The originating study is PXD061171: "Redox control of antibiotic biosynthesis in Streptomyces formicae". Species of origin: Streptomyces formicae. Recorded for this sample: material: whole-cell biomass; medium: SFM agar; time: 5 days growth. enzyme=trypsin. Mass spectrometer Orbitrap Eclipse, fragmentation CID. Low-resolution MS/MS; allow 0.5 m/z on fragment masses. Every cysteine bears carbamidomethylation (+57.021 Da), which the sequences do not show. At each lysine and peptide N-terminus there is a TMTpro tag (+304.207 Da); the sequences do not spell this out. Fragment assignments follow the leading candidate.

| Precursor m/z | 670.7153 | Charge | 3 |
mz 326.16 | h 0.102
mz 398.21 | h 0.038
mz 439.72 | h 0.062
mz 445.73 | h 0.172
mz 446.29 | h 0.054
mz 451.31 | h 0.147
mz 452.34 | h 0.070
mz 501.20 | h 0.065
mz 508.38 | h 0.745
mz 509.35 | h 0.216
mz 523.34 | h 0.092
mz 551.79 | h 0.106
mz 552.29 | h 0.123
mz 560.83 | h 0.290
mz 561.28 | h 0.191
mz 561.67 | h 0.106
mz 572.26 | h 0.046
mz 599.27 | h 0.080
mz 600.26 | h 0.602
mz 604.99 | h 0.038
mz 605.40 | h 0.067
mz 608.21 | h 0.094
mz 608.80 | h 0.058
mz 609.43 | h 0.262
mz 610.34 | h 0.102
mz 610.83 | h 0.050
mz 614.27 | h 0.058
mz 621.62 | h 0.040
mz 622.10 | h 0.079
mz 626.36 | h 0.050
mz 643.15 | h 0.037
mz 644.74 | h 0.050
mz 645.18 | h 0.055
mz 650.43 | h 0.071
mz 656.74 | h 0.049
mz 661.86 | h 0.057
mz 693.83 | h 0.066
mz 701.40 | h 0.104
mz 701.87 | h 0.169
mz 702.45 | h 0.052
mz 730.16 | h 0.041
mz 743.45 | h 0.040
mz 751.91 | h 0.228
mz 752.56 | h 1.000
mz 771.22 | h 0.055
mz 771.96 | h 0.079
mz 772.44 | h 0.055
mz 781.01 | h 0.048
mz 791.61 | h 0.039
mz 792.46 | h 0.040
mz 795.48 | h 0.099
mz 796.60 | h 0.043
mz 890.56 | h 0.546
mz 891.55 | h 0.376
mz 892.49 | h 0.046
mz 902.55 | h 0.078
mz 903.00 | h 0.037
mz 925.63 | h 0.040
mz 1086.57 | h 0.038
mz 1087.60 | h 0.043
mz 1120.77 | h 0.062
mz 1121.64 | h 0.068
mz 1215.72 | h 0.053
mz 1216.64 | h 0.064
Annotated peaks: 445.73 b6++; 451.31 y1; 508.38 y2; 509.35 y2 M+1; 523.34 b2; 551.79 y7-H2O++; 560.83 y7++; 608.21 b9++; 609.43 y3; 701.87 b10++; 751.91 b11++; 791.61 b5; 795.48 y4; 796.60 y4 M+1; 890.56 b6; 891.55 b6 M+1; 1086.57 b8; 1120.77 y7; 1215.72 b9
Top candidate: FAPGNVPVEWTGK
Conf.: 99%
Lower-ranked matches: n/a
Molecular formula: C82[13C]14H146N18[15N]4O24
Theoretical neutral mass: 2009.1231 Da
Share of listed intensity explained: 46%
Species: Streptomyces formicae